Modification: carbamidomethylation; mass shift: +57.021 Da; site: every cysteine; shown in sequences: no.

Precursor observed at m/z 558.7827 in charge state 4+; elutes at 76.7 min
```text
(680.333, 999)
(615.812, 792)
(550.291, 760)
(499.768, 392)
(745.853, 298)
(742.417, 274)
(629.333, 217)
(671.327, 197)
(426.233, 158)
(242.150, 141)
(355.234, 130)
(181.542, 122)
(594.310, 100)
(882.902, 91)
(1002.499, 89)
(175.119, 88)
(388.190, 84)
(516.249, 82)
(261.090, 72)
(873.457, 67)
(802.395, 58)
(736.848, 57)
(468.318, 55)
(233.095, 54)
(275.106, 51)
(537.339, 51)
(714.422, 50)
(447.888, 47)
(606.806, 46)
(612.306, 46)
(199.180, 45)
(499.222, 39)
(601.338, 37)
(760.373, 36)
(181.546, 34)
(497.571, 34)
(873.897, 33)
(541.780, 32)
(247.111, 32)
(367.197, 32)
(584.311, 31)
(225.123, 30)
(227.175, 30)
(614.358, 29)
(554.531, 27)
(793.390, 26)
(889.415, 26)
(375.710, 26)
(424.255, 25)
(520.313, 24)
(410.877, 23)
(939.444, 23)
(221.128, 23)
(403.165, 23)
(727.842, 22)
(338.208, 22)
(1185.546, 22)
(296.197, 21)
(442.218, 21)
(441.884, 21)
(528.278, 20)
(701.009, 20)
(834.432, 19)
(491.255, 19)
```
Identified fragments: no assignments
Match: not identified

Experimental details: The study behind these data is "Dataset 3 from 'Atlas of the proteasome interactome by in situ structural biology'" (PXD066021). The sample originates from Homo sapiens. Protease for the digest: trypsin. Analysis was carried out on Orbitrap Eclipse.